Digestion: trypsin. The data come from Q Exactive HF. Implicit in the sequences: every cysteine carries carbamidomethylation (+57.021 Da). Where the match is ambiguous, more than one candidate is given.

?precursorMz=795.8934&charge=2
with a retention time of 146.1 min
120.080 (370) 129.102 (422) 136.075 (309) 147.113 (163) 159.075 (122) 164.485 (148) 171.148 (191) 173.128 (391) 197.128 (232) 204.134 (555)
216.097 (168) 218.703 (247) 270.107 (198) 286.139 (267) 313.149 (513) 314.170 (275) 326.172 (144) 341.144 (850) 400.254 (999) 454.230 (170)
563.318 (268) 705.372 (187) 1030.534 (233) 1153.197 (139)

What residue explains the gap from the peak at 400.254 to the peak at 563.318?
The distance between the peaks is 163.064, which fits the residue mass of tyrosine (Y), 163.063.

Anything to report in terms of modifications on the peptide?
Yes. Reportable: cyclisation to pyroglutamate on the N-terminus.

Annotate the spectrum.
147.11 y1 +K
204.13 y2 +G
400.25 y4 +PV
563.32 y5 +Y
270.11 b3 +[-17.0265]-QTG
341.14 b4 +A
454.23 b5 +L
129.10 y1-H2O
313.15 a4
159.08 TG internal
197.13 PV internal
314.17 ELA internal
136.08 Y immonium

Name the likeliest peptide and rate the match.
[-17.0265]-QTGALTELACYPVGK
Match probability: 0.99